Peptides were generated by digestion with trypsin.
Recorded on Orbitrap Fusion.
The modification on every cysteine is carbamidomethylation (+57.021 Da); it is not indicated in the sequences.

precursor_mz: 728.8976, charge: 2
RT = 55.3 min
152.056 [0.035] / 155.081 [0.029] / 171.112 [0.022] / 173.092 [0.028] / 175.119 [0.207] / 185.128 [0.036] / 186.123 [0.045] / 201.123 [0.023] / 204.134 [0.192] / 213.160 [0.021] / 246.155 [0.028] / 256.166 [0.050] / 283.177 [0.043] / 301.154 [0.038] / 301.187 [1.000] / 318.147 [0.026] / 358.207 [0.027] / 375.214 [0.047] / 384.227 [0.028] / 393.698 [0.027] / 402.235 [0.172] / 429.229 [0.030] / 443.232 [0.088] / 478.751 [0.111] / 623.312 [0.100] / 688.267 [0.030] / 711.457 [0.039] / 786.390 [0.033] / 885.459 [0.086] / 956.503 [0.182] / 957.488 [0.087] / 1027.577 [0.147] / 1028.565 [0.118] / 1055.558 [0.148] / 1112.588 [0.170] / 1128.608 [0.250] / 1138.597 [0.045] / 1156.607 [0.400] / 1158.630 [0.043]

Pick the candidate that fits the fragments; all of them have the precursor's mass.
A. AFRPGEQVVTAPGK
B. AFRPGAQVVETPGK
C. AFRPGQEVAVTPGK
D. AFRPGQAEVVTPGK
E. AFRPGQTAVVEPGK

C.

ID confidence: 99%
Ions assigned:
204.134,y2
301.187,y3
402.235,y4
375.214,b3
786.390,b7
393.698,b7^2
885.459,b8
443.232,b8^2
956.503,b9
478.751,b9^2
1055.558,b10
1156.607,b11
186.123,y2-18
283.177,y3-18
384.227,y4-18
1138.597,b11-18
155.081,internal PG
171.112,internal VA
201.123,internal VT